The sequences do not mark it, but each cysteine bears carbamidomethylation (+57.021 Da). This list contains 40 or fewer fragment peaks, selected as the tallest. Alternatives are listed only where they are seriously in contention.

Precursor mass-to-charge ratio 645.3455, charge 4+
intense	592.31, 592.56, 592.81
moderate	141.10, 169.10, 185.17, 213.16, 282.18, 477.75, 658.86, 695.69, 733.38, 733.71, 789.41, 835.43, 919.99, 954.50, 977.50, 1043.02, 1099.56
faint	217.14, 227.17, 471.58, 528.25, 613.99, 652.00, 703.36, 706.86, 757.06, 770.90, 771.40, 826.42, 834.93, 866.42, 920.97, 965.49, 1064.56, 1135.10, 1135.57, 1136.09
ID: VLPALMDGIQSHPHKPFYTIGEK, probability 90%
Modifications: none | Elemental formula: C119H184N30O32S | Share of listed intensity explained: 85% | Bond coverage: 10 of 22 | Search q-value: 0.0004 | Precursor neutral mass: 2577.353 Da | Residues whose order the peaks leave open: V1-L2, G8-I9, S11-H12, P13-K15, P16-K23
Fragment matches: 185.17: a2 | 213.16: b2 | 282.18: internal-LPA | 477.75: y8²⁺ | 528.25: internal-PALMD | 592.31: y21⁴⁺ | 592.56: y21⁴⁺ iso1 | 592.81: y21⁴⁺ iso2 | 652.00: y17³⁺ | 658.86: y11²⁺ | 695.69: y18³⁺ | 733.38: y19³⁺ | 733.71: y19³⁺ iso1 | 757.06: y20³⁺ | 770.90: y13²⁺ | 771.40: y13²⁺ iso1 | 789.41: y21³⁺ | 826.42: y14-NH3²⁺ | 834.93: y14²⁺ | 835.43: y14²⁺ iso1 | 919.99: y16²⁺ | 954.50: y8 | 977.50: y17²⁺ | 1043.02: y18²⁺ | 1099.56: y19²⁺ | 1135.10: y20²⁺

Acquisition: Protein cleavage by trypsin. Fragment spectra were generated by HCD and measured on Orbitrap Fusion Lumos.